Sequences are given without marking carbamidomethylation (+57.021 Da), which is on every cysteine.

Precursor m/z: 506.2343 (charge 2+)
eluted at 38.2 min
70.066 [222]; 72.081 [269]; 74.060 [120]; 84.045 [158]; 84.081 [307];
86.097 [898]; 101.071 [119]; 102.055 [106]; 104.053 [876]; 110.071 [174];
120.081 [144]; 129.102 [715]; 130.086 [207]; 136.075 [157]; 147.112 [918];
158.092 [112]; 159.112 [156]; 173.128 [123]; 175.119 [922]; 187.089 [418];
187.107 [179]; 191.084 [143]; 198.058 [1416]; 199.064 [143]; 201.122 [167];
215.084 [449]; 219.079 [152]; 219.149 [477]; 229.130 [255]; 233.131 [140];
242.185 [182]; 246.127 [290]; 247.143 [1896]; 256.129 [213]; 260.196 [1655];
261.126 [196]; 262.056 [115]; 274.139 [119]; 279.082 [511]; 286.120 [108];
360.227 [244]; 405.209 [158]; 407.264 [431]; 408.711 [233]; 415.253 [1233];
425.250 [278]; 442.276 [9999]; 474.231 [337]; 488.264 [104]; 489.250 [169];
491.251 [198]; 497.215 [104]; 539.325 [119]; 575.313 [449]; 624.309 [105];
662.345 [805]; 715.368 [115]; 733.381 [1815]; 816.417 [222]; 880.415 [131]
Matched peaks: 74.060 Imm-T, 84.045 Imm-E-H2O, 86.097 Imm-L/I, 102.055 Imm-E, 104.053 Imm-M, 158.092 y1-NH3+, 175.119 y1+, 215.084 b2-CH4SO+, 279.082 b2+, 286.120 b3-CH4SO+, 405.209 y3+, 474.231 precursor-CH4SO++, 575.313 y5+, 662.345 y6+, 715.368 y7-H2O+, 733.381 y7+, 816.417 y8-CH4SO+, 880.415 y8+
Proposed sequence: MM[Oxidation]ASGLTER [95%]; or M[Oxidation]MASGLTER [5%]
Localization is not certain.
Formula: C39H70N12O15S2; Intensity explained: 25%; Cleavages seen: 6 of 8; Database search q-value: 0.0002; Stretches of unproven order: G5-L6, T7-E8

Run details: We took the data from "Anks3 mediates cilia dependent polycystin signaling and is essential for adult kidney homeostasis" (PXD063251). Organism(s): Mus musculus. Recorded for this sample: strain: Pkd1 flox/flox; Pax8rtTA; TetOCre; material: primary kidney cell culture; extract: anti-Anks3 immunoprecipitate, 75 kDa gel band. Digestion enzyme: trypsin. The experiment used Q Exactive Plus as its mass spectrometer.